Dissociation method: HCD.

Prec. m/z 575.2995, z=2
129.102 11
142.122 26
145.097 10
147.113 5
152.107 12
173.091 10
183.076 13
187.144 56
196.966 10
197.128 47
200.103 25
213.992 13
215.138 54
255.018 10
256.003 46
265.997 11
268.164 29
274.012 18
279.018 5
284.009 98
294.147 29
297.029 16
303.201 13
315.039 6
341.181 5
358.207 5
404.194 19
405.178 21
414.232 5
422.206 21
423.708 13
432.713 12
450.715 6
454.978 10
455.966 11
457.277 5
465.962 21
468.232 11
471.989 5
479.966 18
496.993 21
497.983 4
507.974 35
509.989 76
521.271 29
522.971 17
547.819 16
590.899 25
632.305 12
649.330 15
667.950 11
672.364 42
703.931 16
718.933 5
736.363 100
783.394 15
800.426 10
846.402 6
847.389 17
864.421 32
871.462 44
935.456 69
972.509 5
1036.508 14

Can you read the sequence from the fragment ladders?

The precursor appears at m/z 575.2995 with charge 2+; its neutral mass is 1148.584 Da.

The y series goes from the C-terminus, and its starting value is water plus a proton (19.018):
y1 147.113: +128.095 = K
y2 294.147: +147.034 = M(+15.99)
y3 422.206: +128.059 = Q
y4 521.271: +99.065 = V
y5 649.330: +128.059 = Q
y6 736.363: +87.033 = S
y7 864.421: +128.058 = Q
y8 935.456: +71.035 = A
y9 1036.508: +101.052 = T
Gap from the last y ion to MH+: 113.08 = L/I

b ions: N-terminus first, starting mass one proton (1.007):
b2 215.138: +214.131 = tentatively L/I + T, order unknown
b4 414.232: +199.094 = tentatively A + Q, order unknown

The match is the peptide LTAQSQVQM(+15.99)K. Its calculated mass is 1148.586 Da. The steps do not tell L from I, so the letters chosen there are not shown by the ladders.

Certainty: 0.99
What each peak is: y1-H2O 129.102 | internal-TA-CO 145.097 | y1 147.113 | internal-TA 173.091 | a2 187.144 | b2-H2O 197.128 | internal-AQ 200.103 | b2 215.138 | b3-H2O 268.164 | y2 294.147 | y3-CH4SO 358.207 | y3-H2O 404.194 | y3-NH3 405.178 | b4 414.232 | y3 422.206 | y7-H2O++ 423.708 | y7++ 432.713 | y4-CH4SO 457.277 | y8++ 468.232 | y4 521.271 | y5-NH3 632.305 | y5 649.330 | y6-CH4SO 672.364 | y6 736.363 | y7-CH4SO 800.426 | y7-NH3 847.389 | y7 864.421 | y8-CH4SO 871.462 | y8 935.456 | y9-CH4SO 972.509 | y9 1036.508